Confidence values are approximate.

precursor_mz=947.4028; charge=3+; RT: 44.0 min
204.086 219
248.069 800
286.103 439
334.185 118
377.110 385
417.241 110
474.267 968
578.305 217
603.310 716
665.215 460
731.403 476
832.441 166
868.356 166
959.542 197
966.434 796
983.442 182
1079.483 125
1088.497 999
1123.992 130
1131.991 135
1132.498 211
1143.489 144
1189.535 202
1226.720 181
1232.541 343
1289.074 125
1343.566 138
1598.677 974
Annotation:
| m/z | ion |
|---|---|
| 1088.497 | y19²⁺ |
| 1598.677 | y14 |
| 474.267 | y4 |
| 248.069 | b2 |
| 966.434 | y17²⁺ |
| 603.310 | y5 |
| 731.403 | y6 |
| 665.215 | b6 |
| 377.110 | b3 |
| 1232.541 | y22²⁺ |
| 578.305 | internal PFPVH |
| 1132.498 | y20²⁺ M+1 |
| 983.442 | y8 |
| 832.441 | y7 |
| 868.356 | y15²⁺ |
| 1143.489 | y9 |
| 1343.566 | y11 |
| 1131.991 | y20²⁺ |
| 1079.483 | y19-H2O²⁺ |
| 334.185 | internal PVH |
| 417.241 | y3 |
Ranking:
- SC[Carbamidomethyl]ESNSPFPVHPGTAEC[Carbamidomethyl]C[Trioxidation]TKEGLER (very likely)
Mods: carbamidomethylation on C2, carbamidomethylation on C17 and trioxidation on C18
Bond coverage: 15 of 24
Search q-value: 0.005
Protein match: Vitamin D-binding protein (GC, P02774)
Protein positions: 95-119
Organism: Homo sapiens
Measured neutral mass: 2839.187 Da

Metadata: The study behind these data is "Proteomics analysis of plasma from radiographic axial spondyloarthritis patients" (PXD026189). Sample origin: Homo sapiens. Experimental condition: material: depleted plasma; treatment: adalimumab; clinical group: axial spondyloarthritis, non-responder. The peptides result from digestion with trypsin. Tandem mass spectra were obtained on Q Exactive HF.